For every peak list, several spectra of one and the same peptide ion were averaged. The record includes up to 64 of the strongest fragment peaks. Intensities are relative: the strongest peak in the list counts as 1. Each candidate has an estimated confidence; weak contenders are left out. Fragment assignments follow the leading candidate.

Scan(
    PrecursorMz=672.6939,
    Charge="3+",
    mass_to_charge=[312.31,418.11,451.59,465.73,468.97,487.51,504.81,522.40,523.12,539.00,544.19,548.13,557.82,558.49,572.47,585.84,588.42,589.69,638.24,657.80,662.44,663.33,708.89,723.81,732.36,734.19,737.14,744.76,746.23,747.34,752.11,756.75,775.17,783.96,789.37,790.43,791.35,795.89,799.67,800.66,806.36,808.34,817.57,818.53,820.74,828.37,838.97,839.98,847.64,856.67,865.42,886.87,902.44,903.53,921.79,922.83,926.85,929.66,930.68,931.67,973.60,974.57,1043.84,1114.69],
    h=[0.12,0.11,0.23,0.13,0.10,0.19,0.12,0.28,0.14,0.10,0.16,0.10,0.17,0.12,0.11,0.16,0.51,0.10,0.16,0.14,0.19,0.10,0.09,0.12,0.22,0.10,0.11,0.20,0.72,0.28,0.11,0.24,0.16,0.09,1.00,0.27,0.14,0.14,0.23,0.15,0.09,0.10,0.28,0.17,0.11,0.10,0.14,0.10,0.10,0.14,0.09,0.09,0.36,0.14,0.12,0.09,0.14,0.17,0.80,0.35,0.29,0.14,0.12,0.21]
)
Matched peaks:
312.31 → y2 +HR
732.36 → y5 +C[+57.0215]ME
789.37 → y6 +G
902.44 → y7 +L
487.51 → y8(2+) +A
817.57 → b5
930.68 → b6 +L
522.40 → b7(2+) +I
1114.69 → b8 +A
557.82 → b8(2+)
921.79 → b14(2+)
790.43 → y6+i
818.53 → b5+i
903.53 → y7+i
931.67 → b6+i
Likeliest peptide: [+304.2054]-IVNDALIALGC[+57.0215]MEHR
Confidence: 99%
Formula: C79[13C]7H146N25[15N]O25S2 | Explained intensity: 38% | Bond coverage: 8 of 14 | Protein match: Ferredoxin-dependent glutamate synthase 2, chloroplastic (GLU2, Q9T0P4) | Protein positions: 124-138

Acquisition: The specimen is from Arabidopsis thaliana. MS/MS fragmentation: CID. MS2 resolution: low (0.5 m/z tolerance).